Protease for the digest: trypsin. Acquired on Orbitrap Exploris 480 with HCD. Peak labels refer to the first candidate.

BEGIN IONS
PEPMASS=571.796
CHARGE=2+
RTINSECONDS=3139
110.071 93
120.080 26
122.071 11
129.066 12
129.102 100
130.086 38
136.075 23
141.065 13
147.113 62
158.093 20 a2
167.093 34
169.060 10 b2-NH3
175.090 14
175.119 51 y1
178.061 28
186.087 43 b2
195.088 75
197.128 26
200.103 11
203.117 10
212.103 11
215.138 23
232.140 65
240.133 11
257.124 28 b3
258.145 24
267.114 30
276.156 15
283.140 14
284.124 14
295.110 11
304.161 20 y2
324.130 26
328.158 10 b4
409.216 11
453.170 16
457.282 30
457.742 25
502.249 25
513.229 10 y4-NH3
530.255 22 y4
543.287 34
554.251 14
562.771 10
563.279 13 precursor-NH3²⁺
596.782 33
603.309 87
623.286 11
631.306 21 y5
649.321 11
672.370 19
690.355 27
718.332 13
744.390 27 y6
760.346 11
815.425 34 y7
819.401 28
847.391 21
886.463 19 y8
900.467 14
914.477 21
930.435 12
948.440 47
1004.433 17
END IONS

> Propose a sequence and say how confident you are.
- ANAAALTPEQ[Deamidated]R - 99%

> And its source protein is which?
IgE-binding protein (Iap, P03975), residues 303 to 313 (shared; other genes: 4).

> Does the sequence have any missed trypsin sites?
Zero.

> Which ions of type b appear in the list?
b2, b3 and b4.

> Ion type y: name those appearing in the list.
y1, y2, y4, y5, y6, y7 and y8.